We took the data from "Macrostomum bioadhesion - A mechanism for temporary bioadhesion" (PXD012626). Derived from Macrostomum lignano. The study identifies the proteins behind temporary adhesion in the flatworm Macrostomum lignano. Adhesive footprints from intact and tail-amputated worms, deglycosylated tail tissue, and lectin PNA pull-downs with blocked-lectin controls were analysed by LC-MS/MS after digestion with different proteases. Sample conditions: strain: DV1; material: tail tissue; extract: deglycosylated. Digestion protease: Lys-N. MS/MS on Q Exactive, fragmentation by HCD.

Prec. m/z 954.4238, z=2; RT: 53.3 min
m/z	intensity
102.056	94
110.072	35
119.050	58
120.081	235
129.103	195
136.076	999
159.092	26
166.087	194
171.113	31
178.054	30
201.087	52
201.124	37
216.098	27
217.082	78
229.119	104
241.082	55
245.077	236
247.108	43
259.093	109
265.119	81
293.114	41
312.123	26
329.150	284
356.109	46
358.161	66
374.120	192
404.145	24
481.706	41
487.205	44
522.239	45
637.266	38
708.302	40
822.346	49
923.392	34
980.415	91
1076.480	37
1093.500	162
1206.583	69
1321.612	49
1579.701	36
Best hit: KMFDDANTGLLDEEYF - 99%
PTMs: none
Chemical formula: C85H122N18O30S
Theoretical neutral mass: 1906.8295 Da
Assignments:
102.056	94	imm E
110.072	35	?
119.050	58	?
120.081	235	imm F
129.103	195	?
136.076	999	imm Y
159.092	26	?
166.087	194	y1
171.113	31	internal-GL
178.054	30	?
201.087	52	?
201.124	37	internal-LD-CO
216.098	27	internal-NT
217.082	78	internal-DE-CO
229.119	104	internal-LD
241.082	55	internal-EE-H2O
245.077	236	internal-DE
247.108	43	?
259.093	109	internal-EE
265.119	81	internal-EY-CO
293.114	41	internal-EY
312.123	26	?
329.150	284	y2
356.109	46	internal-DEE-H2O
358.161	66	internal-LDE
374.120	192	internal-DEE
404.145	24	?
481.706	41	b9-H2O 2+
487.205	44	internal-LDEE
522.239	45	b4
637.266	38	b5
708.302	40	b6
822.346	49	b7
923.392	34	b8
980.415	91	b9
1076.480	37	b10-NH3
1093.500	162	b10
1206.583	69	b11
1321.612	49	b12
1579.701	36	b14